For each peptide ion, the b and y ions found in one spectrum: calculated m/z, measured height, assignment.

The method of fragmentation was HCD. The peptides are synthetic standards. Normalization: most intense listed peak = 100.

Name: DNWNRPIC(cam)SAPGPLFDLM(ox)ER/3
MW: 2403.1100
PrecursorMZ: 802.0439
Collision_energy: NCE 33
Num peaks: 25
175.119 25 y1
230.077 20 b2
304.162 5 y2
392.180 5 b6²⁺
448.722 7 b7²⁺
451.197 8 y3
518.760 46 y8²⁺
528.738 6 b8²⁺
547.271 8 y9²⁺
564.281 42 y4
572.254 9 b9²⁺
595.797 100 y10²⁺
607.772 6 b10²⁺
679.308 39 y5
686.300 30 b5
826.376 79 y6
896.437 24 b7
939.460 20 y7
1036.513 36 y8
1093.535 29 y9
1115.506 8 b19²⁺
1143.500 16 b9
1190.587 82 y10
1214.537 82 b10
1368.611 8 b12

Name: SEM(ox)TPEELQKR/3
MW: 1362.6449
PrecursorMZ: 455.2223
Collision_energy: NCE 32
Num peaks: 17
175.119 18 y1
217.082 24 b2
272.682 4 y4²⁺
303.214 9 y2
337.203 4 y5²⁺
364.117 5 b3
401.725 6 y6²⁺
431.272 16 y3
450.251 100 y7²⁺
465.165 1 b4
500.775 27 y8²⁺
544.357 17 y4
574.292 9 y9²⁺
673.399 28 y5
802.442 23 y6
899.495 64 y7
1000.542 4 y8

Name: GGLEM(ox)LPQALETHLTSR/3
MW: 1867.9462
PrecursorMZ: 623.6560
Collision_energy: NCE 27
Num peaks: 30
115.050 1 b2
175.119 1 y1
228.134 8 b3
262.151 1 y2
307.174 1 y5²⁺
357.177 4 b4
357.698 2 y6²⁺
363.199 3 y3
422.220 3 y7²⁺
476.283 3 y4
478.762 2 y8²⁺
504.212 5 b5
514.280 4 y9²⁺
578.309 3 y10²⁺
613.342 3 y5
617.296 7 b6
626.836 100 y11²⁺
683.378 23 y12²⁺
714.389 5 y6
753.885 1 b14²⁺
756.896 18 y13²⁺
821.417 10 y14²⁺
842.408 1 b8
843.432 6 y7
877.959 1 y15²⁺
913.445 1 b9
956.516 4 y8
1027.553 7 y9
1155.612 1 y10
1252.664 5 y11

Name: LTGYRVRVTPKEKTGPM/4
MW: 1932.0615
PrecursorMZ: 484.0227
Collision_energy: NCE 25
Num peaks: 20
150.058 13 y1
215.139 10 b2
247.111 13 y2
304.133 4 y3
331.663 3 y6²⁺
349.542 5 b9³⁺
405.180 4 y4
424.591 26 b11³⁺
444.236 8 y8²⁺
467.605 15 b12³⁺
510.303 7 b13³⁺
523.809 24 b9²⁺
533.275 14 y5
562.993 51 b15³⁺
572.335 4 b10²⁺
573.651 52 y15³⁺
595.344 17 b16³⁺
607.333 100 y16³⁺
636.383 22 b11²⁺
662.318 30 y6

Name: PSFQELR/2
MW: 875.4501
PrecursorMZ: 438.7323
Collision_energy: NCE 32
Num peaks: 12
175.119 11 y1
185.092 13 b2
288.203 19 y2
332.160 1 b3
346.690 1 y5²⁺
417.246 8 y3
460.219 1 b4
545.304 17 y4
589.262 1 b5
692.373 42 y5
702.346 1 b6
779.405 100 y6

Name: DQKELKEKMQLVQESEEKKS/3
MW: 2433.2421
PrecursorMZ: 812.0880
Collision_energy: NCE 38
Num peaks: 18
234.145 100 y2
244.093 73 b2
354.182 12 y6²⁺
362.240 41 y3
372.188 19 b3
482.733 14 y8²⁺
491.282 21 y4
500.277 15 b8²⁺
501.230 56 b4
614.314 25 b5
620.325 22 y5
629.827 12 b10²⁺
707.357 29 y6
836.400 20 y7
910.975 18 y15²⁺
964.458 48 y8
1063.527 27 y9
1130.587 14 b9

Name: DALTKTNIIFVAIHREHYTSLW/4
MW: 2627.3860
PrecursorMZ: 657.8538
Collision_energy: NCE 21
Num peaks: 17
187.071 12 b2
205.097 100 y1
300.155 4 b3
318.181 5 y2
429.240 8 b8²⁺
485.782 7 b9²⁺
706.857 5 y11²⁺
742.067 6 b19³⁺
744.389 10 b7
756.391 13 y12²⁺
771.078 11 b20³⁺
777.087 22 y19³⁺
808.773 77 b21³⁺
814.781 41 y20³⁺
829.926 74 y13²⁺
857.473 24 b8
886.468 21 y14²⁺

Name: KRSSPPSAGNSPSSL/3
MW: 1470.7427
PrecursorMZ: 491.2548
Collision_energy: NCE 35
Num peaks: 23
132.102 61 y1
219.134 67 y2
278.664 16 b5²⁺
285.203 1 b2
306.166 3 y3
327.190 6 b6²⁺
370.706 8 b7²⁺
403.219 10 y4
406.225 8 b8²⁺
434.735 11 b9²⁺
459.267 9 b4
490.251 3 y5
491.757 48 b10²⁺
535.273 100 b11²⁺
556.320 5 b5
583.799 12 b12²⁺
627.315 21 b13²⁺
670.831 10 b14²⁺
740.405 6 b7
811.442 8 b8
868.464 8 b9
982.506 10 b10
1069.538 8 b11

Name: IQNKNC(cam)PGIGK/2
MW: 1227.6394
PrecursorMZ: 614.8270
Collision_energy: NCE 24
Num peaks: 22
147.113 7 y1
204.134 55 y2
242.150 59 b2
317.218 8 y3
356.193 10 b3
374.240 3 y4
456.721 3 b8²⁺
471.293 37 y5
484.288 8 b4
494.256 49 y9²⁺
513.263 4 b9²⁺
558.285 55 y10²⁺
598.331 10 b5
631.323 16 y6
745.366 37 y7
758.361 23 b6
873.461 21 y8
912.436 9 b8
987.504 100 y9
1025.520 37 b9
1082.541 10 b10
1115.563 4 y10

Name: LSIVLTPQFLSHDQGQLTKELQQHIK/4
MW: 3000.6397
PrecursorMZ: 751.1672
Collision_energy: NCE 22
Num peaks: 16
147.113 2 y1
201.123 22 b2
260.197 1 y2
314.207 20 b3
413.276 26 b4
526.360 8 b5
627.408 3 b6
792.420 49 y20³⁺
826.103 52 y21³⁺
826.451 100 b22³⁺
863.798 78 y22³⁺
896.820 51 y23³⁺
934.515 22 y24³⁺
945.495 2 y16²⁺
963.526 11 y25³⁺
1188.127 5 y20²⁺

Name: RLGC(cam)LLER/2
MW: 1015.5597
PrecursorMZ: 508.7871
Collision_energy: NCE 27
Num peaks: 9
175.119 100 y1
270.192 4 b2
357.210 2 b6²⁺
421.731 2 b7²⁺
600.329 13 b5
713.413 25 b6
747.382 11 y6
842.455 82 b7
860.466 22 y7